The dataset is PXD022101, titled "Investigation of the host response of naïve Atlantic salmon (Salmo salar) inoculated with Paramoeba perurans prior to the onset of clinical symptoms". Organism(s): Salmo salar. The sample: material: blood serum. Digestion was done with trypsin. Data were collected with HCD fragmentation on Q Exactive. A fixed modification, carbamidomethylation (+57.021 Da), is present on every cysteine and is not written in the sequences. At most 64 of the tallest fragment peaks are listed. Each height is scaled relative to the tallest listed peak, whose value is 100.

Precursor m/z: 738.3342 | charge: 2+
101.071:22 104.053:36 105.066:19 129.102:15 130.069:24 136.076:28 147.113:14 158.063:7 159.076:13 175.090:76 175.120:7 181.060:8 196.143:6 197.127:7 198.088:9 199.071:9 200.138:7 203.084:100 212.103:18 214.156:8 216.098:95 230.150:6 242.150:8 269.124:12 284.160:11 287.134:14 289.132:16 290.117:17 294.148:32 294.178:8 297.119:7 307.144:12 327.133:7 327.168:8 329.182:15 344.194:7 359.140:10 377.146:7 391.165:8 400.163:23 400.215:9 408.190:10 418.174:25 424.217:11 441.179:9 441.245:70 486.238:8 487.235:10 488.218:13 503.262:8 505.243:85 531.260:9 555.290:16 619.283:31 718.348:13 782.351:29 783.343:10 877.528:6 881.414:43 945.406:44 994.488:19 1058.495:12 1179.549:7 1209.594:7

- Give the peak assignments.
  147.113 → y1
294.148 → y2
408.190 → y3
505.243 → y4
619.283 → y5
782.351 → y6
945.406 → y7
1058.495 → y8
203.084 → b2
290.117 → b3
418.174 → b4
531.260 → b5
129.102 → y1-H2O
230.150 → y2-CH4SO
344.194 → y3-CH4SO
391.165 → y3-NH3
441.245 → y4-CH4SO
487.235 → y4-H2O
488.218 → y4-NH3
555.290 → y5-CH4SO
718.348 → y6-CH4SO
881.414 → y7-CH4SO
1209.594 → y10-CH4SO
400.163 → b4-H2O
175.090 → a2
503.262 → a5
159.076 → internal AS
198.088 → internal SQ-H2O
212.103 → internal NP
214.156 → internal QI-CO
216.098 → internal SQ
242.150 → internal QI
269.124 → internal ASQ-H2O
287.134 → internal ASQ
327.133 → internal YY
329.182 → internal SQI
359.140 → internal PNM[+15.9949]
400.215 → internal ASQI
441.179 → internal YYN
101.071 → Imm-Q
104.053 → Imm-M
136.076 → Imm-Y

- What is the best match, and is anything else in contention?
  MASQIYYNPNM[+15.9949]K
Confidence: secure, 99%